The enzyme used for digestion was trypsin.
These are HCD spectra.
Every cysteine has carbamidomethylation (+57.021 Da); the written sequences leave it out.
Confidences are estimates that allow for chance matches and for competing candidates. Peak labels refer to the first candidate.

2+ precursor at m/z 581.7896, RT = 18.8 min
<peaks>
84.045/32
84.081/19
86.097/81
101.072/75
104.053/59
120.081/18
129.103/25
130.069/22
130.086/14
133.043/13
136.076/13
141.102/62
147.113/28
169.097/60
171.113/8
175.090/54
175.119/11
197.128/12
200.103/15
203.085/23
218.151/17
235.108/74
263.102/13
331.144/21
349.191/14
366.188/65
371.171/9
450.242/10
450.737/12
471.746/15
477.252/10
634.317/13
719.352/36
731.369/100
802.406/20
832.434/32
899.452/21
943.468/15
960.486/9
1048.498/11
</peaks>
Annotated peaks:
y1	147.113
y2	218.151
y3	349.191
y4	477.252
y6	719.352
y7	832.434
y8	960.486
b2	203.085
b3	331.144
y1-H2O	129.103
y1-NH3	130.086
y8-NH3	943.468
a2	175.090
int NQQ	371.171
imm. Q-NH3	84.045
imm. K-NH3	84.081
imm. L/I	86.097
imm. Q	101.072
imm. M	104.053
Assignment: MAQLNQQMAK
P(correct): 99%
Alternative assignments: none close
Modified residues: none
Formula: C47H83N15O15S2
Mass error: +1.0 ppm
Cleavages seen: 7 of 9
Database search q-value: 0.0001
Stretches of unproven order: M1-A2, N5-Q6